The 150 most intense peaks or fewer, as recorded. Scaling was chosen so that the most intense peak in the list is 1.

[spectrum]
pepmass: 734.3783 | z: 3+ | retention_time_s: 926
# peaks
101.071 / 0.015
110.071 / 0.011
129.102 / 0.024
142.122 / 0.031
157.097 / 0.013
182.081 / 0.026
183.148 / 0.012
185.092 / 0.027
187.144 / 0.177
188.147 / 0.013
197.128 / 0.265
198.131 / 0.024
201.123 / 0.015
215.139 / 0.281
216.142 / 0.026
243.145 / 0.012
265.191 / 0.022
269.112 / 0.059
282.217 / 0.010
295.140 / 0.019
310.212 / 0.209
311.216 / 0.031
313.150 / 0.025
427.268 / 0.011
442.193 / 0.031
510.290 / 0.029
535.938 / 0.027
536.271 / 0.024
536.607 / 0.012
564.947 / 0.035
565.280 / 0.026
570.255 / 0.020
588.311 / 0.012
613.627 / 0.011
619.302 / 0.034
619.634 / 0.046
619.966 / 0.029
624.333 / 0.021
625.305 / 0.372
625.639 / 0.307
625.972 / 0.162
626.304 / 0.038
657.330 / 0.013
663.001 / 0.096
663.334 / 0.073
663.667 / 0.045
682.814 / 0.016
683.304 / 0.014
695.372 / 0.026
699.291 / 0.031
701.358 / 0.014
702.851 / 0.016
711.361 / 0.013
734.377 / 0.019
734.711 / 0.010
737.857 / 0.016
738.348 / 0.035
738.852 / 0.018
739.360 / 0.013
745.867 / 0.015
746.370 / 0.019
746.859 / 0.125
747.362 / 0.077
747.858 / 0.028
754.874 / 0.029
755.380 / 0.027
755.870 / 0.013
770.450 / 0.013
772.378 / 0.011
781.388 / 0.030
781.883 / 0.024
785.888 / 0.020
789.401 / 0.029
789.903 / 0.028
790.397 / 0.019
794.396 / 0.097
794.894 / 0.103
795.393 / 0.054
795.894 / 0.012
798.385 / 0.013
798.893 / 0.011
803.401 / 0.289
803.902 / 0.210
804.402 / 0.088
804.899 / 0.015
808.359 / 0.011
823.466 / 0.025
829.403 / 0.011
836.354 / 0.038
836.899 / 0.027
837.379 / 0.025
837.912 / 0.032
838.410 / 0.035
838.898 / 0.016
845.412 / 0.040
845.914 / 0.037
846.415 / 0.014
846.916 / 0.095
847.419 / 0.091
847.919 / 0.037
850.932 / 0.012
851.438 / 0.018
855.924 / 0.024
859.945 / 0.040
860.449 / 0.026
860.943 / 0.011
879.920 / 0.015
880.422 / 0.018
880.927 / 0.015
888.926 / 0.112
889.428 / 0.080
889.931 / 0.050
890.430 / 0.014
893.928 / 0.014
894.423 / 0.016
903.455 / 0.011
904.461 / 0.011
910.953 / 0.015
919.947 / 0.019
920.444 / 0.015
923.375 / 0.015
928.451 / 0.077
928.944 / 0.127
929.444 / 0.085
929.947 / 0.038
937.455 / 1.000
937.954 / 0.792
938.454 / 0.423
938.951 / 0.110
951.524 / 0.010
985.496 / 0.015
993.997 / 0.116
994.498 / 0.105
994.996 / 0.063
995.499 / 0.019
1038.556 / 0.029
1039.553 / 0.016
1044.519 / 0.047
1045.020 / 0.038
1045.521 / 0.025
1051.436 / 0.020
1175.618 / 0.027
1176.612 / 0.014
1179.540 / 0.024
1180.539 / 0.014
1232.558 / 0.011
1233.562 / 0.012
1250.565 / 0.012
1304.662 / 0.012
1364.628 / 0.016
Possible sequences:
  ITIPSQEQEHSQKANKISY: 0.99
Error: +0.3 ppm; Cleavages seen: 16 of 18; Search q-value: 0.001; Protein: Semenogelin-1 (SEMG1, P04279); Precursor neutral mass: 2200.113 Da; Stretches of unproven order: E7-Q8, K16-I17
Identified fragments: 101.07: imm Q | 110.07: imm H | 157.10: internal PS-CO | 182.08: y1 | 185.09: internal PS | 187.14: a2 | 188.15: a2 iso1 | 197.13: b2-H2O | 198.13: b2-H2O iso1 | 201.12: internal IS | 215.14: b2 | 216.14: b2 iso1 | 243.15: internal NK | 269.11: y2 | 295.14: internal PSQ-H2O | 310.21: b3-H2O | 311.22: b3-H2O iso1 | 313.15: internal PSQ | 427.27: internal ANKI | 442.19: internal PSQE | 510.29: y4 | 570.26: internal PSQEQ | 588.31: y10++ | 624.33: y5 | 625.31: y16+++ | 625.64: y16+++ iso1 | 625.97: y16+++ iso2 | 626.30: y16+++ iso3 | 663.00: y17+++ | 663.33: y17+++ iso1 | 663.67: y17+++ iso2 | 695.37: y6 | 699.29: internal PSQEQE | 734.38: precursor+++ | 734.71: precursor+++ iso1 | 772.38: y13-H2O++ | 781.39: y13++ | 781.88: y13++ iso1 | 789.40: b14++ | 789.90: b14++ iso1 | 823.47: y7 | 836.90: y14-NH3++ | 837.91: b15-NH3++ | 838.41: b15-NH3++ iso1 | 845.41: y14++ | 845.91: y14++ iso1 | 846.42: y14++ iso2 | 879.92: y15-H2O++ | 880.42: y15-H2O++ iso1 | 880.93: y15-H2O++ iso2 | 888.93: y15++ | 889.43: y15++ iso1 | 889.93: y15++ iso2 | 890.43: y15++ iso3 | 928.45: y16-H2O++ | 928.94: y16-NH3++ | 929.44: y16-NH3++ iso1 | 929.95: y16-NH3++ iso2 | 937.46: y16++ | 937.95: y16++ iso1 | 938.45: y16++ iso2 | 938.95: y16++ iso3 | 951.52: y8 | 994.00: y17++ | 994.50: y17++ iso1 | 995.00: y17++ iso2 | 995.50: y17++ iso3 | 1038.56: y9 | 1039.55: y9 iso1 | 1044.52: y18++ | 1045.02: y18++ iso1 | 1045.52: y18++ iso2 | 1175.62: y10 | 1176.61: y10 iso1 | 1233.56: b11-NH3 | 1304.66: y11

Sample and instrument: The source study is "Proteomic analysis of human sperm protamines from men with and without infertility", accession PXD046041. Sample: Homo sapiens. Conditions of this sample: material: sperm; extract: acid-extracted protamines, gel bands of protamine 1 and 2. The proteins were cleaved with chymotrypsin. Source instrument: Orbitrap Fusion Lumos.